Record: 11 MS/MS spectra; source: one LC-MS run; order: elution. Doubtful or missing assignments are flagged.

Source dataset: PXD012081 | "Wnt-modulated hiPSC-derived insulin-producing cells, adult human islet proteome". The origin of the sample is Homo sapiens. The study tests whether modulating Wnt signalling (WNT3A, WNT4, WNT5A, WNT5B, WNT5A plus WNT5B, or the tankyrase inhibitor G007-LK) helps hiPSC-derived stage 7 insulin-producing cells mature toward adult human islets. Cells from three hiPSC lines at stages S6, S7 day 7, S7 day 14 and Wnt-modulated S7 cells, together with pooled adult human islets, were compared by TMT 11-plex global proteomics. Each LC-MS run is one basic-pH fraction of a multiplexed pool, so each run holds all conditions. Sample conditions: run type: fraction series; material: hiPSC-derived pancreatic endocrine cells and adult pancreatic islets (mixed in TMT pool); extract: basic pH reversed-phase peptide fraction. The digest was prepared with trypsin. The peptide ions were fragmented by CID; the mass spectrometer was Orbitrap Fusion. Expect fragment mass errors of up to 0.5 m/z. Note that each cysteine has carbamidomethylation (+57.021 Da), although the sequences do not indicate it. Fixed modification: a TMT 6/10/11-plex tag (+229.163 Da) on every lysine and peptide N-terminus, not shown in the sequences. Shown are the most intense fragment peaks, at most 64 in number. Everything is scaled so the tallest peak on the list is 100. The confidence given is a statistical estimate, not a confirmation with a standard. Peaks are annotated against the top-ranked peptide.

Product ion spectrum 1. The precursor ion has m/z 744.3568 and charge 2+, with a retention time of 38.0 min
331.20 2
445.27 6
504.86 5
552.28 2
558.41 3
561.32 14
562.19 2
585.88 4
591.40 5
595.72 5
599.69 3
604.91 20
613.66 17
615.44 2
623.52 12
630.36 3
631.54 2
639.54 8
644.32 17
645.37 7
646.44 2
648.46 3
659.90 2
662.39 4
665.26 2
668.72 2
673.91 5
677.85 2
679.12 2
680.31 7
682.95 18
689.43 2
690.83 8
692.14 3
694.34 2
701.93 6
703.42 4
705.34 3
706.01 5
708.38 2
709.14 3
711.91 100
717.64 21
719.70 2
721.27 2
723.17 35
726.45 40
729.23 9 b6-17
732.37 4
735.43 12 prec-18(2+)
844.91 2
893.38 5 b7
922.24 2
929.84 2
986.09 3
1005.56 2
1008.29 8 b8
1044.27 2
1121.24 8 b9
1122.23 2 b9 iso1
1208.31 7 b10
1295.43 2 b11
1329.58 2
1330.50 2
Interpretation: GLSASTM[Oxidation]DLSSSS (confidence 90%)
Calculated monoisotopic mass: 1486.7024 Da
Intensity explained: 11%
Order taken from the database: G1-M7

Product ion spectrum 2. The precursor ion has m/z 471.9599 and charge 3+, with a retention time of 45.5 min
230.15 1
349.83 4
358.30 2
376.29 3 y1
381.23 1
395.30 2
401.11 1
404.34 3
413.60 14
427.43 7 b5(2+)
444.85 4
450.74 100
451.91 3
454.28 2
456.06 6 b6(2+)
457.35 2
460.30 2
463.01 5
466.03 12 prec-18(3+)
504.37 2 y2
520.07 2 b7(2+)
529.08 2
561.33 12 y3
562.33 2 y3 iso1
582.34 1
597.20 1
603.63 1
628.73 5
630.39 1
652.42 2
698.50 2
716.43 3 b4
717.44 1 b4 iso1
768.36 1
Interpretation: LLM[Oxidation]LHGQK (confidence 99%)
Calculated monoisotopic mass: 1412.8579 Da
Intensity explained: 24%
Order taken from the database: L1-L4

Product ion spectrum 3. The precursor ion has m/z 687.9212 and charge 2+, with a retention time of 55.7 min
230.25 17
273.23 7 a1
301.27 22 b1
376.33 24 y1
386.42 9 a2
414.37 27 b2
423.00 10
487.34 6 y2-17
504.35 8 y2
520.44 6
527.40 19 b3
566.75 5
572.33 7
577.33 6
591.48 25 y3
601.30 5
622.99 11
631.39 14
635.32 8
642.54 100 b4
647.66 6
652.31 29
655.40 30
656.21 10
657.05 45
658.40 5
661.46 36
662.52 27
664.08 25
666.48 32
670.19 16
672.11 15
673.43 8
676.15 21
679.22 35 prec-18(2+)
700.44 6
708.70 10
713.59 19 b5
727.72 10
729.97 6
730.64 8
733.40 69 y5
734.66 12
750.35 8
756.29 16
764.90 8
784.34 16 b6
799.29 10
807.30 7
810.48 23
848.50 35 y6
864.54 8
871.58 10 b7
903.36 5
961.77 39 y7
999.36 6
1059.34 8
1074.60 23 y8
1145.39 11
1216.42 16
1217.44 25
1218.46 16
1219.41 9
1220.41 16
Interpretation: AILDAASQK (confidence 99%)
Calculated monoisotopic mass: 1373.8284 Da
Intensity explained: 44%
Order taken from the database: none

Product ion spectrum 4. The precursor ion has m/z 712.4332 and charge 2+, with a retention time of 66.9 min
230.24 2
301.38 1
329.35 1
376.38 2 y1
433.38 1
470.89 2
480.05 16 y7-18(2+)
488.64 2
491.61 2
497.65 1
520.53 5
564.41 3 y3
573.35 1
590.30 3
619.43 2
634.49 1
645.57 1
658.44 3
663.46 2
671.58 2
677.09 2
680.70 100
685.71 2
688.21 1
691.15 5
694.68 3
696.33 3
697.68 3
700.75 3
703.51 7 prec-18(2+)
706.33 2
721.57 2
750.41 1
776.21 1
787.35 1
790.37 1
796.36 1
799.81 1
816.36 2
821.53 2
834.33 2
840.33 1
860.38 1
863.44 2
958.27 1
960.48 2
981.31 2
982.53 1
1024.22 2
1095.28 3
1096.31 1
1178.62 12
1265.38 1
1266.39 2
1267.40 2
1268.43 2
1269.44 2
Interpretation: AM[Oxidation]LSLVSTK (confidence 90%)
Calculated monoisotopic mass: 1422.8522 Da
Intensity explained: 12%
Order taken from the database: A1-V6, S7-T8

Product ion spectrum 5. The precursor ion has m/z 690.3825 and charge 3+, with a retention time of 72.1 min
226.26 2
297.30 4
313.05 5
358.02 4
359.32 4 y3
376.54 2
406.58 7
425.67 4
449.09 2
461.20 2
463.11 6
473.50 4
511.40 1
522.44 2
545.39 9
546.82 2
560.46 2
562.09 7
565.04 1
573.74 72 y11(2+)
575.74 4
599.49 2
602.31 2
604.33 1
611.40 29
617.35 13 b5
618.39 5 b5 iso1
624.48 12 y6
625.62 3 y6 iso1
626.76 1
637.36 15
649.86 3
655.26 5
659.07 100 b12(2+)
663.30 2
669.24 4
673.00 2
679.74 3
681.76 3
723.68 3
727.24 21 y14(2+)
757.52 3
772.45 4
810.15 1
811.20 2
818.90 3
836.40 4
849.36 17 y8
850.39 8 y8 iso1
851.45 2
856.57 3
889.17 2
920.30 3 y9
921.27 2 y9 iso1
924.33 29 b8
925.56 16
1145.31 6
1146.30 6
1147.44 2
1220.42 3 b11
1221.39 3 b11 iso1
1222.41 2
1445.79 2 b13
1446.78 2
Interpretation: ASASAPPLPQAPQPPAPSR (confidence 90%)
Calculated monoisotopic mass: 2068.1268 Da
Intensity explained: 60%
Order taken from the database: A1-A5, P6-L8, P9-Q10, P14-A16, P17-R19

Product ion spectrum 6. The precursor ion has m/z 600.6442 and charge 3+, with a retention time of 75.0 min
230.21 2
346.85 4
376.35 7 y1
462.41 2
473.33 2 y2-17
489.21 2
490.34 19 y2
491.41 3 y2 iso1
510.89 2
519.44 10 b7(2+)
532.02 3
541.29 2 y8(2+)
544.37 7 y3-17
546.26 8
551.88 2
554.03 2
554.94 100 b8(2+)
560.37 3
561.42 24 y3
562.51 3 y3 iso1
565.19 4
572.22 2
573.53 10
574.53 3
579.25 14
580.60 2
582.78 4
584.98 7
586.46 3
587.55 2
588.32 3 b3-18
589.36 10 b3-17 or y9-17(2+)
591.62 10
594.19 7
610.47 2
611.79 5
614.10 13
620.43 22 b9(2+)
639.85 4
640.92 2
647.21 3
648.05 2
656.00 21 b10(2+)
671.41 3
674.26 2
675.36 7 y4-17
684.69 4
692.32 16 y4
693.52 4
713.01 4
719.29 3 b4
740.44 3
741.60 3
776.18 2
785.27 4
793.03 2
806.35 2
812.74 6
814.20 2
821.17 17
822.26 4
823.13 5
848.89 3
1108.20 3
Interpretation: FDNIGM[Oxidation]NAMANK (confidence 99%)
Calculated monoisotopic mass: 1798.9112 Da
Intensity explained: 56%
Order taken from the database: F1-I4, G5-N7

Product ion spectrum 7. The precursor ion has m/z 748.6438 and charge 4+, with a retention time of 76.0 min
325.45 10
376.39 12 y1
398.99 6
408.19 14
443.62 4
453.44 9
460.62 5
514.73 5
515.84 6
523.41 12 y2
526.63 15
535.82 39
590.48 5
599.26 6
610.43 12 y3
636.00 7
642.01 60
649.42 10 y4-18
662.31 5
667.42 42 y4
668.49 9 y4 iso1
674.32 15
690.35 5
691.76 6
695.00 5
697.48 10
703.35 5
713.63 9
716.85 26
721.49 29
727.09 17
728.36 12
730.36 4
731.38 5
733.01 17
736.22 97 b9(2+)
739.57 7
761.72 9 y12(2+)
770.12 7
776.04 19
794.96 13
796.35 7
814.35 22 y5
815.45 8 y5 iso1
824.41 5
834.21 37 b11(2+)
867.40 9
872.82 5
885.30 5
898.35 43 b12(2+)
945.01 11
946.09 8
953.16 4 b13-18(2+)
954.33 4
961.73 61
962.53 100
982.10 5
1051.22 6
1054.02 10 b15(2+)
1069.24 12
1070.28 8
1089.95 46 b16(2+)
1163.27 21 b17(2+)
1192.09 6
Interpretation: TTSFAESCKPVQQPSAFGSM[Oxidation]K (confidence 99%)
Calculated monoisotopic mass: 2990.5450 Da
Intensity explained: 37%
Order taken from the database: T1-K9, P10-V11, Q13-S15

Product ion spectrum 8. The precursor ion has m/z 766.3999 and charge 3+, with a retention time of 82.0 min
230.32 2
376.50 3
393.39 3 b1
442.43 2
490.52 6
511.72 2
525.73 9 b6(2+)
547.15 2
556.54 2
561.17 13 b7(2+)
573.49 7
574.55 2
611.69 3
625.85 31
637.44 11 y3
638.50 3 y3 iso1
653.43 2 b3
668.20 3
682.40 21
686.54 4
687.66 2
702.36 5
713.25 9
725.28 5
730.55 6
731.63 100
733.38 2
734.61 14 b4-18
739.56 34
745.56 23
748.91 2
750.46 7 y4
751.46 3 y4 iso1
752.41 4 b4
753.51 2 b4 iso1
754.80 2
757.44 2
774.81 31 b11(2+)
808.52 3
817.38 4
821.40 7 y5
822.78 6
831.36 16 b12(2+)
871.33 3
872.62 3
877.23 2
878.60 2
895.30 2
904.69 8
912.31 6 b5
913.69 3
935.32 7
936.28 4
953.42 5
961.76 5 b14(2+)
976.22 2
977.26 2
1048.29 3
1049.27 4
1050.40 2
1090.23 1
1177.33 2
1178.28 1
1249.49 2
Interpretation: YPYVCHAELNAIM[Oxidation]NK (confidence 99%)
Calculated monoisotopic mass: 2296.1750 Da
Intensity explained: 28%
Order taken from the database: P2-Y3, E8-N10, M13-N14

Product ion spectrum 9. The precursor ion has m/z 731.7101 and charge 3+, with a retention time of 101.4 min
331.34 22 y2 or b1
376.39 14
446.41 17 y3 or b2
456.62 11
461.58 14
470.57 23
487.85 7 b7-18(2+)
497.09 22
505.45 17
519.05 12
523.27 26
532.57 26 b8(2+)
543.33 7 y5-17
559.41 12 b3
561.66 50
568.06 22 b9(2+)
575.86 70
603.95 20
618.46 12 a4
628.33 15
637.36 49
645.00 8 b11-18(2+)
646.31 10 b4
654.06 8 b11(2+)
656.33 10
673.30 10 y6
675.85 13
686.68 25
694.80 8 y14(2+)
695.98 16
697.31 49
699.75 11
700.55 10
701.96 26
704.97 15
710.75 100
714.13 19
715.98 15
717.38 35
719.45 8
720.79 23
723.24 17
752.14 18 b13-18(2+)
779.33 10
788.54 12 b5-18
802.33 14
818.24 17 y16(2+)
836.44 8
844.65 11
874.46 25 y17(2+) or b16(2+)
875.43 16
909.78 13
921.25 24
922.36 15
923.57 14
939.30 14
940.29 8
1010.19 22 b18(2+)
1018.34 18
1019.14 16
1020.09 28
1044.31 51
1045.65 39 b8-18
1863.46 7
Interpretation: TDLSCDAAAATTILGGDRR (confidence 90%)
Calculated monoisotopic mass: 2192.1058 Da
Intensity explained: 23%
Order taken from the database: T1-L3, D6-A8, A10-T11, T12-I13, L14-R18

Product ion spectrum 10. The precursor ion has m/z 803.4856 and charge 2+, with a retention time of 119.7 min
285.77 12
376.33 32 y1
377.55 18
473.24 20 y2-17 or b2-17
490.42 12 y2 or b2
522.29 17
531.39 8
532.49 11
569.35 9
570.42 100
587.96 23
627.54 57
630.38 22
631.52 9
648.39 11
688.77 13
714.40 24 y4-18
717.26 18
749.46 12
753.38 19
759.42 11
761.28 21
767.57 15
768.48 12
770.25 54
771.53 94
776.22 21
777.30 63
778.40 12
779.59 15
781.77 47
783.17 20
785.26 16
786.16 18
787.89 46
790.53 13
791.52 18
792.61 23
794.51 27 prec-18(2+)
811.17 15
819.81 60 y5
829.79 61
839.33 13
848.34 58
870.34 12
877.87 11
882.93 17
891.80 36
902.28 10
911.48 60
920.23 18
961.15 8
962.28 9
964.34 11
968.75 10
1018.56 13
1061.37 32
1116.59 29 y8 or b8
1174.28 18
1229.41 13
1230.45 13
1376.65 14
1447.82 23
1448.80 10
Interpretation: M[Oxidation]LLAISELNK (confidence 50%); something else (confidence 50%)

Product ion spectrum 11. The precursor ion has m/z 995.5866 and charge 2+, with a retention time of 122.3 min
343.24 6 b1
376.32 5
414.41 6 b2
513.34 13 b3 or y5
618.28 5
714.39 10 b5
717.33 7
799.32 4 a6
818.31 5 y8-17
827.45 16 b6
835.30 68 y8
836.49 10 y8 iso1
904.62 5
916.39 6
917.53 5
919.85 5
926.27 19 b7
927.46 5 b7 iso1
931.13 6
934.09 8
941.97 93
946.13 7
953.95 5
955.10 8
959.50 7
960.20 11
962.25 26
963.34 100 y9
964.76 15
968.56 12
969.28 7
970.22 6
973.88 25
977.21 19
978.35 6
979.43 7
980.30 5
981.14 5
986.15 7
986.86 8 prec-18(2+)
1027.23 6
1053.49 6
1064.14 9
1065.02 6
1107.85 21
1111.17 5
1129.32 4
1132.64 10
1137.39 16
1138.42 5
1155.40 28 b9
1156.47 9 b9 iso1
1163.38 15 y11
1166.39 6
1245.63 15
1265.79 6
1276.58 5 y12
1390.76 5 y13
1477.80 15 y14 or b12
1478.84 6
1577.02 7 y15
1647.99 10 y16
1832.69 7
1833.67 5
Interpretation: IAVSNIVTQPPQPGAIR (confidence 99%)
Calculated monoisotopic mass: 1989.1574 Da
Intensity explained: 44%
Order taken from the database: V3-S4, P10-R17